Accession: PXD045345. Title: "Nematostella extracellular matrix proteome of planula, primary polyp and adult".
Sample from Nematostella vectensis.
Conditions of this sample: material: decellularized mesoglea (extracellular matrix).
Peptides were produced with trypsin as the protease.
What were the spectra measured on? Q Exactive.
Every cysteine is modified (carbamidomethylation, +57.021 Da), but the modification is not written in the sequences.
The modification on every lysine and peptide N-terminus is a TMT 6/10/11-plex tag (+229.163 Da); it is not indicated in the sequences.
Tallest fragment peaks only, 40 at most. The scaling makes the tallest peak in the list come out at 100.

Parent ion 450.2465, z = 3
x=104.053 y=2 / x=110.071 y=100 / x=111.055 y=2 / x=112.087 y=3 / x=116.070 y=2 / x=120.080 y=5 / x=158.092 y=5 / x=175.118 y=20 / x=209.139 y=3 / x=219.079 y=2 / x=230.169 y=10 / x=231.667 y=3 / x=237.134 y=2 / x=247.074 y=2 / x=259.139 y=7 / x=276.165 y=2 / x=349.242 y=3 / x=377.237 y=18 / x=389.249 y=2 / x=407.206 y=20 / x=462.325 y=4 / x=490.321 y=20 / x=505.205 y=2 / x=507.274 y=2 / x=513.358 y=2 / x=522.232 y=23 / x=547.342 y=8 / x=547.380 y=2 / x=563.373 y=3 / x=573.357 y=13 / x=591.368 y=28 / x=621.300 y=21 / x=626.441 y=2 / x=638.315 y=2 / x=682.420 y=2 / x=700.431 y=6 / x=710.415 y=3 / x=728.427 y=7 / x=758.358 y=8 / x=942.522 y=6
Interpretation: FITHVDMTR
Est. probability: 0.99
Alternatives: none
Modified residues: only the fixed ones
Cleavages seen: 8 of 8
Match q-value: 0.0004
Source protein: Myeloid differentiation primary response protein MyD88 (NEMVEDRAFT_v1g82163, A7RHZ4)
Protein's organism: Nematostella vectensis
Stretches of unproven order: none
Marked peaks: 104.053 imm. M, 110.071 imm. H, 112.087 imm. R-NH3, 120.080 imm. F, 158.092 y1-NH3, 175.118 y1, 209.139 HV-CO internal, 219.079 DM-CO internal, 230.169 tag ion, 237.134 HV internal, 247.074 DM internal, 259.139 y2-NH3, 276.165 y2, 349.242 a1, 377.237 b1, 407.206 y3, 462.325 a2, 490.321 b2, 505.205 y4-NH3, 522.232 y4, 563.373 a3, 573.357 b3-H2O, 591.368 b3, 621.300 y5, 700.431 a4, 710.415 b4-H2O, 728.427 b4, 758.358 y6, 942.522 b6